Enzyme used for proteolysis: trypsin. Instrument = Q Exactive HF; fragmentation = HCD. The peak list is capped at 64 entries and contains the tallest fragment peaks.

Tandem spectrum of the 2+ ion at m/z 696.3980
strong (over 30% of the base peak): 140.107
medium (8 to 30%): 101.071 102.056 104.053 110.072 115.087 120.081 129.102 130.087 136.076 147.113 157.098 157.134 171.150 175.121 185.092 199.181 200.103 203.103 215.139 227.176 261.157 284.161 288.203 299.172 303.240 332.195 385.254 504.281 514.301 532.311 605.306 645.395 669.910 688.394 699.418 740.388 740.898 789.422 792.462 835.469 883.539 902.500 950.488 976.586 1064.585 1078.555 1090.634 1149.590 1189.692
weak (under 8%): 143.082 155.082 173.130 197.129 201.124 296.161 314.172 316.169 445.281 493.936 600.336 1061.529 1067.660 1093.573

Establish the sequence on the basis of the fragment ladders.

Precursor m/z 696.3980, charge 2+, neutral mass 1390.781 Da.

From a start of water plus a proton (19.018), the y ions read from the C-terminal end:
y1 147.113: +128.095 = K
y2 261.157: +114.044 = N
y3 332.195: +71.038 = A
y4 445.281: +113.086 = L/I
y5 532.311: +87.030 = S
y6 645.395: +113.084 = L/I
y7 792.462: +147.067 = F
y(n) 976.586: +184.124 = tentatively A + L/I, order unknown
y(n) 1090.634: +114.048 = N
y(n) 1189.692: +99.058 = V
From the last y ion to the whole peptide (MH+): 202.10 = tentatively A + M, or C + V, or T + T, order unknown

Start at 1.007 (a proton) and follow the b series from the N-terminus:
b2 203.103: +202.096 = tentatively A + M, or C + V, or T + T, order unknown
b(n) 600.336: +397.233 = a gap that this step does not resolve

Reading, N- to C-terminus: [202.096 Da]VN[184.124 Da]FLSLANK (unresolved stretches are given as masses). Read L as L or I.

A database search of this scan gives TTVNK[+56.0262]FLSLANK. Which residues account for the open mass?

202.096: TT, 202.095 by calculation
184.124: K[+56.0262], 184.121 by calculation
The peptide's calculated mass is 1390.782 Da.

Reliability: 90%
What each peak is:
| m/z | ion |
|---|---|
| 792.462 | y7 |
| 532.311 | y5 |
| 129.102 | y1-H2O |
| 120.081 | immonium F |
| 185.092 | b2-H2O |
| 1090.634 | y9 |
| 514.301 | y5-H2O |
| 645.395 | y6 |
| 203.103 | b2 |
| 332.195 | y3 |
| 130.087 | y1-NH3 |
| 284.161 | b3-H2O |
| 299.172 | int. LAN |
| 976.586 | y8 |
| 261.157 | y2 |
| 147.113 | y1 |
| 1189.692 | y10 |
| 445.281 | y4 |
| 600.336 | b5 |